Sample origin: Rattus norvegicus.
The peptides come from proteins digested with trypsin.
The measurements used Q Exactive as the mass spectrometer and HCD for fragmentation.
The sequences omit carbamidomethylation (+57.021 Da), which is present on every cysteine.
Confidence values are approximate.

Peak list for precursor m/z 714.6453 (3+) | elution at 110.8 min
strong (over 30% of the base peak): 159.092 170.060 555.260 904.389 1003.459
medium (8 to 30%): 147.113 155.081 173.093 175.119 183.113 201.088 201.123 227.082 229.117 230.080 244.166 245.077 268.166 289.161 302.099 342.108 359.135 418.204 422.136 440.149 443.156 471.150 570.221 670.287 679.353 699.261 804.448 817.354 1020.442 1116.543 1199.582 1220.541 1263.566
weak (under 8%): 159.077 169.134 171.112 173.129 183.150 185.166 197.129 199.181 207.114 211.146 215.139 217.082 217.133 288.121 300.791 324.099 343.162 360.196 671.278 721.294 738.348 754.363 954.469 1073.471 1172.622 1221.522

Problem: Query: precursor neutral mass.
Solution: Computed: 2140.914 Da. Method: (m/z − 1.00728) × 3.

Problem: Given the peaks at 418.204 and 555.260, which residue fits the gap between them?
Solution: The match is histidine (H): gap 137.056, residue mass 137.059.

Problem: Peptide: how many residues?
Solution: It contains 17 residues.

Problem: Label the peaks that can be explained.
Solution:
Imm-W 159.09
y1 175.12
EV-CO internal 201.12
DE-CO internal 217.08
EV internal 229.12
DE internal 245.08
y2 289.16
GDE internal 302.10
b3 359.14
M(+15.99)LV internal 360.20
y3 418.20
EYM(+15.99)-H2O internal 422.14
EYM(+15.99) internal 440.15
y4 555.26
y5 670.29
y6 817.35
y7 904.39
y8 1003.46
y9 1116.54
y10-CH4SO 1199.58
y10 1263.57

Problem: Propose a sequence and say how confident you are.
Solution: WGDEVEYM(+15.99)LVSFDHENR (secure)

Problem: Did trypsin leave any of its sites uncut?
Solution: No.

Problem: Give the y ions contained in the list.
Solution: y1, y2, y3, y4, y5, y6, y7, y8, y9 and y10.

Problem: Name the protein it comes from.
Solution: Glutamate--cysteine ligase catalytic subunit (Gclc, P19468), residues 47 to 63.

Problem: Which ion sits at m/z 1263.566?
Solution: For m/z 1263.566, the assignment is y10: the last 10 residues (MLVSFDHENR), charge 1+.